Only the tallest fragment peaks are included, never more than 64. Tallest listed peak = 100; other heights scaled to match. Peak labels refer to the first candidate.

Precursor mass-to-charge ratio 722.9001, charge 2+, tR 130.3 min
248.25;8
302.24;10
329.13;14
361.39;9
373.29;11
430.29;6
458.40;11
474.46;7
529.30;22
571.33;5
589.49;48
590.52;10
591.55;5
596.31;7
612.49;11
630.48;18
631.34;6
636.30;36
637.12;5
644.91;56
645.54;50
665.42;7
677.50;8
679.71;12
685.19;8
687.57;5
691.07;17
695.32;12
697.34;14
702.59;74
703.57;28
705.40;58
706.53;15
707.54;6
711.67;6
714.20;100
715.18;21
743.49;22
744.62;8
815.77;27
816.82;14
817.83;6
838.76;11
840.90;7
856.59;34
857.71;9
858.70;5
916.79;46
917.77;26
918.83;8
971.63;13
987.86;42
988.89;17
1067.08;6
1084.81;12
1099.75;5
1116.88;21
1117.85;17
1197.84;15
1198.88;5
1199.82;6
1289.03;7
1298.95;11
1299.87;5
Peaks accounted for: 248.25: y2, 361.39: y3, 474.46: y4, 589.49: y5, 702.59: y6, 815.77: y7, 916.79: y8, 987.86: y9, 1116.88: y10, 644.91: y11(2+), 458.40: b4, 529.30: b5, 630.48: b6, 743.49: b7, 856.59: b8, 971.63: b9, 1084.81: b10, 1197.84: b11, 1298.95: b12, 1099.75: y10-17, 612.49: b6-18, 430.29: a4, 714.20: parent-18(2+), 590.52: y5+i, 631.34: b6+i, 703.57: y6+i, 744.62: b7+i, 816.82: y7+i, 857.71: b8+i, 917.77: y8+i, 988.89: y9+i, 1117.85: y10+i, 1198.88: b11+i, 1299.87: b12+i
Leading candidate: GVD[+57.0215]EATIIDILTK
How sure: likely, 80%
Alternatives: [+57.0215]-GVDEATIIDILTK (unlikely, 10%)
Taxon: Homo sapiens
Observed mass: 1443.786 Da

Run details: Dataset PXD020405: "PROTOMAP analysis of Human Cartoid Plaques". The biological material was derived from Homo sapiens. Digestion protease: trypsin. Note that fragmentation was by CID. Fragment tolerance: 0.5 m/z.